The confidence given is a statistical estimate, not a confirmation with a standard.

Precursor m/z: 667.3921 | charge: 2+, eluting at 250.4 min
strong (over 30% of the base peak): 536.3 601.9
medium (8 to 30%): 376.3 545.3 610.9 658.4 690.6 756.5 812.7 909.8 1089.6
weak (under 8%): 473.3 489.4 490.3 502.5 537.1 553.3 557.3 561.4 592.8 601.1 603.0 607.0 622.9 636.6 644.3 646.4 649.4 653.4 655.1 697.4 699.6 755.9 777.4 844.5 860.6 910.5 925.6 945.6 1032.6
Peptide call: [TMT6plex]-DLVSSLTSGLL
P(correct): 0.99
Formula: C56[13C]4H105N12[15N]O20
Precursor error: -0.5 ppm
Matched intensity: 19%
Backbone bonds with an ion: 6 of 10
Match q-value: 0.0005
From protein: ATP-citrate synthase (Acly, P16638)
Protein's organism: Rattus norvegicus
Termini: one end was not made by the enzyme
Residues the ladder does not order: D1-V3, S5-L6
What each peak is: 490.3 [y5] | 690.6 [y7] | 777.4 [y8] | 557.3 [b3] | 644.3 [b4] | 844.5 [b6] | 945.6 [b7] | 1032.6 [b8] | 1089.6 [b9] | 658.4 [precursor-H2O++]

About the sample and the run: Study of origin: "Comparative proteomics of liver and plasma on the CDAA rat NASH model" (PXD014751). The sample was sourced from Rattus norvegicus. Sample conditions: strain: Han Wistar (RjHan:WI); time: 12 weeks on diet; diet: CDAA and CSAA animals mixed in one TMT plex. Proteins were digested with trypsin. MS/MS on Orbitrap Fusion Lumos, fragmentation by CID. Fragment tolerance: 0.5 m/z.